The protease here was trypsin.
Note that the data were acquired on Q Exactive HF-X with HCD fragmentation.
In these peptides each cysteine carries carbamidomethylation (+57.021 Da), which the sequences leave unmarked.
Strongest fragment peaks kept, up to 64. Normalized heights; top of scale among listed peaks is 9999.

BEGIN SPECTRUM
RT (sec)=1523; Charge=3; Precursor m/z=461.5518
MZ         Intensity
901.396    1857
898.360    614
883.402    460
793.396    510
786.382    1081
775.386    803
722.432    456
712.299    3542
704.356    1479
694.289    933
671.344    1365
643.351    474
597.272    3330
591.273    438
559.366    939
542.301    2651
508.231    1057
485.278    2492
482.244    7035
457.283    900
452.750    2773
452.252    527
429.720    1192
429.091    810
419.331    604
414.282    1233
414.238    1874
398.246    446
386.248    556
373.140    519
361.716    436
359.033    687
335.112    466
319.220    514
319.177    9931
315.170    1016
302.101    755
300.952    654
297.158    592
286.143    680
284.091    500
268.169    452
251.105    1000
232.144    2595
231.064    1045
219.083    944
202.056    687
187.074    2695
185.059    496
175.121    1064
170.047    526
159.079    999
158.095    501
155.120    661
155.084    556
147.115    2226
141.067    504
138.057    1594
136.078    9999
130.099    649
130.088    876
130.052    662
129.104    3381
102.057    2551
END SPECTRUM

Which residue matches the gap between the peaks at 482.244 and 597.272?
Delta = 115.028; match: aspartate (D) (residue mass 115.027).

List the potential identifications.
1) KADVAGEDDYSGR, high, 99%

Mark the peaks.
  102.06 immonium E
  136.08 immonium Y
  158.10 y1-17
  159.08 int. AD-28
  175.12 y1
  187.07 int. AD
  231.06 int. DD
  232.14 y2
  251.11 int. YS
  284.09 int. GED-18
  286.14 int. ADV
  297.16 b3-18
  302.10 int. GED
  315.17 b3
  319.18 y3
  373.14 int. AGED
  386.25 a4
  414.24 b4
  457.28 a5
  482.24 y4
  485.28 b5
  542.30 b6
  597.27 y5
  643.35 a7
  671.34 b7
  694.29 y6-18
  712.30 y6
  898.36 y8
  901.40 b9

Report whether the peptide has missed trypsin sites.
1, after K1.

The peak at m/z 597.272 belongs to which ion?
Ion: y5. m/z: 597.272. Corresponds to the last 5 residues (DYSGR), charge 1+.